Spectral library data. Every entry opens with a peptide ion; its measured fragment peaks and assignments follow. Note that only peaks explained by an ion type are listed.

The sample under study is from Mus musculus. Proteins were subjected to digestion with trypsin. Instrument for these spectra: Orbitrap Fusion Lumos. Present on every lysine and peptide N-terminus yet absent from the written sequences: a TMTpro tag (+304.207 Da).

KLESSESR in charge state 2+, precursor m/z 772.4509
175.118 40 y1
245.124 7 y2-NH3
262.150 100 y2
305.214 24 cleaved tag
478.224 7 y4
547.246 8 y5-H2O
565.256 68 y5
694.298 10 y6
709.520 6 a1
737.516 24 b1
763.444 22 prec-H2O^2+
807.382 20 y7
850.600 8 b2
951.647 4 a3
979.642 17 b3
1066.670 6 b4
1153.707 8 b5
1254.746 9 a6
1282.749 38 b6
Est. probability: 99%

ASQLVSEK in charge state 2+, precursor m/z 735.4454
216.097 5 internal-SQ
305.214 40 cleaved tag
329.181 7 internal-SQL
348.256 20 a1
376.251 60 b1
428.250 2 internal-SQLV
435.289 4 a2
445.271 2 b2-H2O
451.319 54 y1
463.283 26 b2
562.350 3 y2-H2O
563.347 13 a3
573.331 9 b3-H2O
580.361 28 y2
591.341 66 b3
649.380 7 y3-H2O
667.394 100 y3
676.431 20 a4
686.413 2 b4-H2O
704.425 93 b4
748.453 2 y4-H2O
766.462 45 y4
775.498 10 a5
803.493 82 b5
872.513 7 b6-H2O
879.545 22 y5
890.526 20 b6
989.589 2 y6-H2O
1001.556 11 b7-H2O
1007.604 9 y6
1019.566 23 b7
1094.636 25 y7
Est. probability: 99%